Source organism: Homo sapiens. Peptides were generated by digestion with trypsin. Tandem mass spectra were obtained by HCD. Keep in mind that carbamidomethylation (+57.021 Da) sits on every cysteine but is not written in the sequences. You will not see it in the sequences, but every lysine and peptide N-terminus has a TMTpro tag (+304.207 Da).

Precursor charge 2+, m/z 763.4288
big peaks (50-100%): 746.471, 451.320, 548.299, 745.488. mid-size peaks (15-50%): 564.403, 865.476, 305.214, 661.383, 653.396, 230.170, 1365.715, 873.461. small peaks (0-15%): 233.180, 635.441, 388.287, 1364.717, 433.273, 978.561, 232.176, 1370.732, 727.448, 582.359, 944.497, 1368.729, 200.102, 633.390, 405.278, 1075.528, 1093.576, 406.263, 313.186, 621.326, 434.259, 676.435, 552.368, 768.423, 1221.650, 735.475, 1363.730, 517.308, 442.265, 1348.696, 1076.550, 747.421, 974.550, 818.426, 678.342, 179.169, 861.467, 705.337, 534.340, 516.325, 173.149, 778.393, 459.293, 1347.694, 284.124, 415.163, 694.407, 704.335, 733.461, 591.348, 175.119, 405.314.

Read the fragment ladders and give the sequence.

Precursor neutral mass is 1524.843 Da (m/z 763.4288, charge state 2+).

For the y series, read from the C-terminus and start from water plus a proton (19.018):
y1 451.320: +432.302 = K(+304.21)
y2 582.359: +131.039 = M
y3 653.396: +71.037 = A
y4 768.423: +115.027 = D
y5 865.476: +97.053 = P
y6 978.561: +113.085 = L/I
y7 1093.576: +115.015 = D
The gap from the last y ion to the whole peptide (MH+) is 432.27, which corresponds to Q with the terminal +304.21

b series read N-terminus first; origin at a proton (1.007):
b1 433.273: +432.266 = Q with the terminal +304.21
b2 548.299: +115.026 = D
b3 661.383: +113.084 = L/I
b5 873.461: +212.078 = possibly D + P
b6 944.497: +71.036 = A
Spacing between the final b ion and MH+ minus water: 563.34 = possibly K(+304.21) + M

The peptide assignment is QDLPDAMK, for which the calculated mass is 1524.847 Da. Note that the steps do not separate L from I.

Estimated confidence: confident
Fragment annotation: 451.320 (y1) | 582.359 (y2) | 653.396 (y3) | 768.423 (y4) | 865.476 (y5) | 978.561 (y6) | 1093.576 (y7) | 433.273 (b1) | 548.299 (b2) | 661.383 (b3) | 873.461 (b5) | 944.497 (b6) | 1076.550 (y7-NH3) | 405.278 (a1) | 633.390 (a3) | 284.124 (internal PDA) | 415.163 (internal PDAM) | 305.214 (intact tag)